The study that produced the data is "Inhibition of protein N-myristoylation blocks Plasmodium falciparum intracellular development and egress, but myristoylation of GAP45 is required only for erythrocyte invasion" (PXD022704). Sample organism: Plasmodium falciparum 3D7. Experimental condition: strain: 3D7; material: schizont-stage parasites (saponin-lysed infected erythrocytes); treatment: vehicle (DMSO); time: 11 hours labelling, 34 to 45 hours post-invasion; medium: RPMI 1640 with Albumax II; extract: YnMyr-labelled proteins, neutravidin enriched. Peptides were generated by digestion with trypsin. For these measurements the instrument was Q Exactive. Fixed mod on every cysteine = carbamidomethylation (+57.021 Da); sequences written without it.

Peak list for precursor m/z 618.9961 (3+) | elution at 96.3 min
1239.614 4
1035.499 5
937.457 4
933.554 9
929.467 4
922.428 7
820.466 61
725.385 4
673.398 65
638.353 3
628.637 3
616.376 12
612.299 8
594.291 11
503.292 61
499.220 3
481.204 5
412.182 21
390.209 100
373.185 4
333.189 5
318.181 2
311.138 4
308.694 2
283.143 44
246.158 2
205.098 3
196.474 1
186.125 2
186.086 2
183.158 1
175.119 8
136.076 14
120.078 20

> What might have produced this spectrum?
YFPGQESLIFGILGSAR
Match confidence: confident

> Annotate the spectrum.
136.076 -> imm(Y), 175.119 -> y1, 186.086 -> int GQ, 205.098 -> int FG, 246.158 -> y2, 283.143 -> a2, 308.694 -> y6 2+, 311.138 -> b2, 318.181 -> int IFG, 333.189 -> y3, 373.185 -> y4-NH3, 390.209 -> y4, 412.182 -> int PGQE, 503.292 -> y5, 612.299 -> int PGQESL, 616.376 -> y6, 673.398 -> y7, 820.466 -> y8, 922.428 -> b8, 933.554 -> y9, 1035.499 -> b9, 1239.614 -> b11

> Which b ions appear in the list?
b2, b8, b9 and b11.

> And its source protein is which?
Major facilitator superfamily-related transporter, putative (PF3D7_0914700, Q8I305), residues 170 to 186.

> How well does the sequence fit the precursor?
Referenced to the computed m/z of 618.9965, the error is -0.6 ppm.

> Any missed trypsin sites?
No site was missed.